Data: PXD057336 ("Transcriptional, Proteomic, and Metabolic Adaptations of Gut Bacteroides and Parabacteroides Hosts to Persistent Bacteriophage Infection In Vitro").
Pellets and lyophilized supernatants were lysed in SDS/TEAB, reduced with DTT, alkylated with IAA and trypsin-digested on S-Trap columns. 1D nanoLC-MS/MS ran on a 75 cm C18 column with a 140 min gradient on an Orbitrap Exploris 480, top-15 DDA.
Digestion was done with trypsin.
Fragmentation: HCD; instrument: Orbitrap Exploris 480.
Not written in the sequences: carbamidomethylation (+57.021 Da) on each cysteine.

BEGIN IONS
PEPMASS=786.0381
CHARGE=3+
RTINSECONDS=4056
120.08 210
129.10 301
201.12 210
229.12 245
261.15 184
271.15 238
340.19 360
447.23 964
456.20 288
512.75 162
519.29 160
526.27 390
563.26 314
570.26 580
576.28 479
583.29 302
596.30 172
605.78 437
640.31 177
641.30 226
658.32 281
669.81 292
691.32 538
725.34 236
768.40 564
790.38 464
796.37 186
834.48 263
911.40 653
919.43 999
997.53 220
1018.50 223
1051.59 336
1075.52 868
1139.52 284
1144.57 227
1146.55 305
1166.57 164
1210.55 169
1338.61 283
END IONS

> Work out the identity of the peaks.
y4 at 563.26, y5 +Q at 691.32, y6 +V at 790.38, y7 +E at 919.43, y8 +V at 1018.50, y9 +G at 1075.52, y10 +A at 1146.55, b2 +RN at 271.15, b5 +PPM at 596.30, b6 +E at 725.34, b7 +A at 796.37, b8 +D at 911.40, b8^2 at 456.20, b9^2 +L at 512.75, b10 +D at 1139.52, b10^2 at 570.26, b11 +A at 1210.55, b11^2 at 605.78, b12^2 +A at 641.30, b13 +G at 1338.61, b13^2 at 669.81, internal DL-28 at 201.12, internal DL at 229.12

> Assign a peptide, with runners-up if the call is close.
RNPPMEADLDAAGVEVQCERV
Estimated confidence: 0.99

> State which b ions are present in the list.
b2, b5, b6, b7, b8, b9, b10, b11, b12 and b13.

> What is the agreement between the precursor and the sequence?
-1.0 ppm, based on a calculated m/z of 786.0389.